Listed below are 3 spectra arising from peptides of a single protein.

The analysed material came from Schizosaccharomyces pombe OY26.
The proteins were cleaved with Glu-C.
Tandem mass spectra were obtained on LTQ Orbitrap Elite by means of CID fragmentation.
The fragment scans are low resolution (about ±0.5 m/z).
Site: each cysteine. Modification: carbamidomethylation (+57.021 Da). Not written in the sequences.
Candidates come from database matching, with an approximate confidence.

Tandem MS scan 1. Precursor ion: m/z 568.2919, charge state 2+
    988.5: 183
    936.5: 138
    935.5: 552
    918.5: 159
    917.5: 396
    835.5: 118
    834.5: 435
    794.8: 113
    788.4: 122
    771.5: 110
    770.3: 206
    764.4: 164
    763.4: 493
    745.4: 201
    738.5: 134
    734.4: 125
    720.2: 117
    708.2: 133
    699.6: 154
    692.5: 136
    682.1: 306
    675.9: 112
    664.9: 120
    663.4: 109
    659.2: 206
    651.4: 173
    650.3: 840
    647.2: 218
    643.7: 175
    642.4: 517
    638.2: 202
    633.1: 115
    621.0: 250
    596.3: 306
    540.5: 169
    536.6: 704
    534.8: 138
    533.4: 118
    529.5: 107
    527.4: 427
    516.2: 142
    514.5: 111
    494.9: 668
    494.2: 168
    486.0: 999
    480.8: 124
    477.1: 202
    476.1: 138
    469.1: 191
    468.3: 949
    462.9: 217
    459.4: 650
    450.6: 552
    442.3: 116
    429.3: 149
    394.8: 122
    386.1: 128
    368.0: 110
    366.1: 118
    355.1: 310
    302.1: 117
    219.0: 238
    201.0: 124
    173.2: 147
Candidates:
1. SLTALRQM[Oxidation]AE, probability 99%
Marked peaks: 173.2 (a2+), 302.1 (b3+), 355.1 (b4-H2O+), 366.1 (y3+), 459.4 (b8++ or y8-H2O++), 468.3 (y8++), 494.2 (y4+), 494.9 (b9++), 642.4 (b6+), 650.3 (y5+), 651.4 (y5+ isotope), 745.4 (y6-H2O+), 763.4 (y6+), 764.4 (y6+ isotope), 834.5 (y7+), 835.5 (y7+ isotope), 917.5 (b8+), 918.5 (b8+ isotope), 935.5 (y8+), 936.5 (y8+ isotope), 988.5 (b9+)

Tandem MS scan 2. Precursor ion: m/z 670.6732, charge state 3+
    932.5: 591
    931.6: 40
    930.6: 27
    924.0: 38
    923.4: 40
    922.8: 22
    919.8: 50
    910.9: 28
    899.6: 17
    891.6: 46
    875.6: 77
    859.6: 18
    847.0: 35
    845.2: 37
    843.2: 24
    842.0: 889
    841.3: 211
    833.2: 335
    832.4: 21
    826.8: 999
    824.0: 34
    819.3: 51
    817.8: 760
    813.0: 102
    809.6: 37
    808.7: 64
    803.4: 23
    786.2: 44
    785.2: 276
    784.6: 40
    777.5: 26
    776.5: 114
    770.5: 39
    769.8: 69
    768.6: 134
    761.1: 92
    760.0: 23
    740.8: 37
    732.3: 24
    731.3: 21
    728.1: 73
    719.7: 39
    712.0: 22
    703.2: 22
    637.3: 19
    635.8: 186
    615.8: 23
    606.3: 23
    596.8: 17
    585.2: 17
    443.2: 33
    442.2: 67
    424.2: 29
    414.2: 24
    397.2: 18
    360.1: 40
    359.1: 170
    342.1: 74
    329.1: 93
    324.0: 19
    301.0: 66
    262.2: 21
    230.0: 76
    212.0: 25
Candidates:
1. DGGVINFRAPTVHSSLPNE, probability 99%
Marked peaks: 230.0 (b3+), 262.2 (y2+), 329.1 (b4+), 359.1 (y3+), 360.1 (y3+ isotope), 424.2 (b5-H2O+), 442.2 (b5+), 703.2 (b7+), 761.1 (b15-H2O++), 785.2 (y14++), 817.8 (b16-H2O++ or b16-NH3++), 826.8 (b16++), 841.3 (y15++ or b8-H2O+)

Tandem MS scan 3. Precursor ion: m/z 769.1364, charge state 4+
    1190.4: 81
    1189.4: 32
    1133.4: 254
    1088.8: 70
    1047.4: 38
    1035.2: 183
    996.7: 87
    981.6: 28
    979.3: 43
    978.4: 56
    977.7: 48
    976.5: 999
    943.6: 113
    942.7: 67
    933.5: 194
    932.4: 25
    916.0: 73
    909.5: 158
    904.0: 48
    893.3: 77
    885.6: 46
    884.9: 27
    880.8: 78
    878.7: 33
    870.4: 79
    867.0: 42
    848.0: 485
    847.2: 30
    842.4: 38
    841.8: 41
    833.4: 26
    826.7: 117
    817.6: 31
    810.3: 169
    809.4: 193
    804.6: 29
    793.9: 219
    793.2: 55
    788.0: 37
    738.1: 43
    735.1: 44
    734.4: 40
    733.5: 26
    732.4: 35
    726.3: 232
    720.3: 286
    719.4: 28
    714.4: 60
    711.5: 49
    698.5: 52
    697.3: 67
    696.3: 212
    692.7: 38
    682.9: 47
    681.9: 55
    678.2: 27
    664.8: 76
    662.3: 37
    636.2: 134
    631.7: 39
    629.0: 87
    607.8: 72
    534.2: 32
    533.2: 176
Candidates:
1. DGGVINFRAPTVHSSLPNETTAIYGKAEE, probability 99%
Marked peaks: 533.2 (y5+), 534.2 (y5+ isotope), 696.3 (y6+), 697.3 (y6+ isotope), 726.3 (b14++ or b21-H2O+++), 809.4 (y7+), 826.7 (b16++), 848.0 (b24+++), 909.5 (b26+++), 933.5 (b27+++), 976.5 (b28+++), 981.6 (y9+), 996.7 (b19++), 1133.4 (b22++)

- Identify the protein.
  Nascent polypeptide-associated complex subunit beta (btf3, Q92371).

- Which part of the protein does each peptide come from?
  DGGVINFRAPTVHSSLPNE (65-83), DGGVINFRAPTVHSSLPNETTAIYGKAEE (65-93), SLTALRQMAE (111-120).

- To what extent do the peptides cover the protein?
  The coverage comes to 39 of 151 residues, or 26%.